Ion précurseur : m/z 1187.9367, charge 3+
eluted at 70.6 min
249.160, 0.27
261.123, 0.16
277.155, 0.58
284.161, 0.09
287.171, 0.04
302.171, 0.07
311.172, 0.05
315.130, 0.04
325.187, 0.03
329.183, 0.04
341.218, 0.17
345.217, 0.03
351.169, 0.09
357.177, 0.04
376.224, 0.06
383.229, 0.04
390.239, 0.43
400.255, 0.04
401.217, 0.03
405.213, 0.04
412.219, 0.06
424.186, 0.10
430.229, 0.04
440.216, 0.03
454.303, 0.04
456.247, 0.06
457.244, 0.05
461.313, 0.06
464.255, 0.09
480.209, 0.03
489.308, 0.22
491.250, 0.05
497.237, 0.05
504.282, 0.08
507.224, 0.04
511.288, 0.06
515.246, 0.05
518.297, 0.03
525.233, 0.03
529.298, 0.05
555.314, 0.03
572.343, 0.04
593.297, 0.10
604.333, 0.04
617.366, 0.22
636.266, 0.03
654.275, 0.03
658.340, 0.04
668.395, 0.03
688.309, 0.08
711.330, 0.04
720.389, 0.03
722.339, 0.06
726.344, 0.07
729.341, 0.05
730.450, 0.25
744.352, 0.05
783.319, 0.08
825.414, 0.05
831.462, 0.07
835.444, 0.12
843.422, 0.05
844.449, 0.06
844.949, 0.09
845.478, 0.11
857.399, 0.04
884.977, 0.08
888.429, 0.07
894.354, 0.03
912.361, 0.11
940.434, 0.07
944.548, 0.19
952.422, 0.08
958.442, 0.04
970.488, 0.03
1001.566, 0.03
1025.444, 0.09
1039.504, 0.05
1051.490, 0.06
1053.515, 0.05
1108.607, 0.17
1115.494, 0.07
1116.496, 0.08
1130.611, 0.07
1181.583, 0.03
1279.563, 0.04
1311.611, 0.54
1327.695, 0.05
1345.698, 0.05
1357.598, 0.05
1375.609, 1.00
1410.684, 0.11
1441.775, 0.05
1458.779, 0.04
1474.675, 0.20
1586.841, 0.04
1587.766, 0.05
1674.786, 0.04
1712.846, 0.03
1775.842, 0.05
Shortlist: {"LYIVQIDVGEQSLQTVTSLVPYYTEEELM(ox)GK": 0.99}
Modified residues: oxidation on M29
Molecular formula: C160H253N35O54S
Theoretical neutral mass: 3560.7848 Da
Share of listed intensity explained: 74%
Backbone bonds with an ion: 23 of 30
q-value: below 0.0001
Protein: tRNA-binding protein (VSAL_II1003, B6ESR2)
Location: 31-61
Protein's organism: Aliivibrio salmonicida
Order not shown by the fragments: L1-Y2, Q11-S12, T15-V16, P21-Y22, T24-E25, M29-K31
Ion assignments: 1375.609: y11; 277.155: b2; 1311.611: y11-CH4SO; 390.239: b3; 249.160: a2; 730.450: b6; 489.308: b4; 617.366: b5; 1474.675: y12; 944.548: b8; 341.218: int(IVQ); 261.123: int(PY); 845.478: b7; 1410.684: y12-CH4SO; 424.186: int(PYY); 593.297: y5; 284.161: int(TVT-H2O); 351.169: y3; 464.255: y4; 783.319: int(PYYTEE); 1116.496: y9 M+1; 952.422: y8; 688.309: y11²⁺; 504.282: int(YIVQ); 888.429: y15²⁺; 1130.611: b10; 1115.494: y9; 302.171: int(TVT); 456.247: int(VQID); 461.313: a4; 1051.490: y9-CH4SO; 376.224: int(YIV); 722.339: y6; 1775.842: y15; 1327.695: b12-H2O; 1345.698: b12; 1357.598: y11-H2O; 457.244: int(QSLQ); 529.298: y5-CH4SO; 1587.766: y13; 311.172: int(QSL-H2O); 400.255: y4-CH4SO; 658.340: y6-CH4SO; 1586.841: b14; 454.303: int(IVQI); 1674.786: y14; 329.183: int(QSL); 430.229: int(SLQT); 287.171: y3-CH4SO; 315.130: int(GEQ); 1458.779: b13; 357.177: int(QID); 654.275: int(PYYTE); 525.233: int(PYYT); 1001.566: b9

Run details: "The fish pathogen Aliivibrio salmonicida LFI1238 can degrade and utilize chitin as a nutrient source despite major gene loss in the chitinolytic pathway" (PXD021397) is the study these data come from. The sample under study is from Aliivibrio salmonicida LFI1238. Sample details: strain: LFI1238; medium: minimal medium with 1% beta-chitin as sole carbon source; time: mid-exponential phase. Digestion of the proteins employed trypsin. Acquisition details: instrument Q Exactive, fragmentation HCD.